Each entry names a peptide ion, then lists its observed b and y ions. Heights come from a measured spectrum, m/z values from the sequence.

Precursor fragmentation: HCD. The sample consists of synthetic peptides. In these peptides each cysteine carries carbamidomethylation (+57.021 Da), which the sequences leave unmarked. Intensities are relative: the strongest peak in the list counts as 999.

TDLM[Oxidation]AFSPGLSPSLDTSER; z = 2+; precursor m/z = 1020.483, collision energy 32
175.12 64 y1
217.08 25 b2
304.16 16 y2
330.17 136 b3
391.19 21 y3
477.20 126 b4
492.24 204 y4
496.24 12 y9^2
548.24 123 b5
607.27 58 y5
629.82 30 y12^2
673.33 16 y13^2
695.31 52 b6
720.35 17 y6
782.34 41 b7
807.38 16 y7
904.44 276 y8
991.47 252 y9
1049.50 15 b10
1104.55 48 y10
1161.57 112 y11
1258.63 999 y12
1345.66 507 y13
1492.73 195 y14
1563.76 117 y15

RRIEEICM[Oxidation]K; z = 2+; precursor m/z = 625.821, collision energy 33
147.11 454 y1
294.15 195 y2
313.21 153 b2
342.69 400 b5^2
399.24 139 b6^2
454.18 178 y3
479.25 999 b7^2
552.77 653 b8^2
555.34 445 b4
567.26 219 y4
684.38 439 b5
797.46 178 b6

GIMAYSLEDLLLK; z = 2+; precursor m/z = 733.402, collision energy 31
147.11 104 y1
171.11 243 b2
260.20 137 y2
302.15 652 b3
373.19 254 b4
373.28 137 y3
486.36 134 y4
536.25 29 b5
547.31 61 y9^2
601.39 155 y5
623.29 23 b6
648.35 11 y11^2
730.43 292 y6
843.52 337 y7
930.55 999 y8
1093.61 966 y9
1164.65 582 y10
1295.69 224 y11

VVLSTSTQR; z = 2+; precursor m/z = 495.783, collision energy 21
175.12 11 y1
199.14 643 b2
296.66 4 y5^2
303.18 10 y2
312.23 145 b3
340.17 4 y6^2
396.71 203 y7^2
399.26 49 b4
404.23 27 y3
446.25 32 y8^2
491.26 93 y4
500.31 10 b5
587.34 4 b6
592.30 159 y5
679.34 466 y6
688.39 1 b7
792.42 999 y7
816.45 2 b8
891.49 39 y8

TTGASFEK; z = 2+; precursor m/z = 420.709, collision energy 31
147.11 430 y1
203.10 198 b2
276.16 330 y2
423.22 161 y3
510.26 183 y4
581.29 145 y5
638.31 999 y6
739.36 218 y7